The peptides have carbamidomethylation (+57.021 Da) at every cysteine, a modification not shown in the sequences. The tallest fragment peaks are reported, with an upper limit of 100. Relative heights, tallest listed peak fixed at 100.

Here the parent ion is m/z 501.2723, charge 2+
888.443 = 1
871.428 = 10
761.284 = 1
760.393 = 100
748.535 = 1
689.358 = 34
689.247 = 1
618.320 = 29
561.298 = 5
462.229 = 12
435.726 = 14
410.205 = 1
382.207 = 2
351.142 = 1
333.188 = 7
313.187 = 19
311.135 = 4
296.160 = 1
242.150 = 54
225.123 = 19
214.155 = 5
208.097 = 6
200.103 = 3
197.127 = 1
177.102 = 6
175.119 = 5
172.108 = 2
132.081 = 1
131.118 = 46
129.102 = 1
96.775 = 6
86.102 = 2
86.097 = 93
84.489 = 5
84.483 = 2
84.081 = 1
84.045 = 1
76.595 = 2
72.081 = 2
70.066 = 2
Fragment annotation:
760.39: y8
86.10: immonium L/I
242.15: b2
689.36: y7
618.32: y6
313.19: b3
225.12: b2-NH3
435.73: y9-H2O(2+)
462.23: y4
871.43: y9-NH3
333.19: y3
561.30: y5
214.16: a2
175.12: y1
200.10: int QA
172.11: int QA-CO
72.08: immonium V
296.16: b3-NH3
84.05: immonium E-H2O
Candidate sequences:
1) LQAAGVESAR | 99%
Formula: C41H72N14O15
Precursor mass error: -0.1 ppm
Share of listed intensity explained: 82%
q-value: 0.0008
Precursor neutral mass: 1000.530 Da

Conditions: Recorded for this sample: organism: Synechococcus; treatment: cyanophage infection. Protein digestion was performed with trypsin. Measured on Q Exactive (HCD).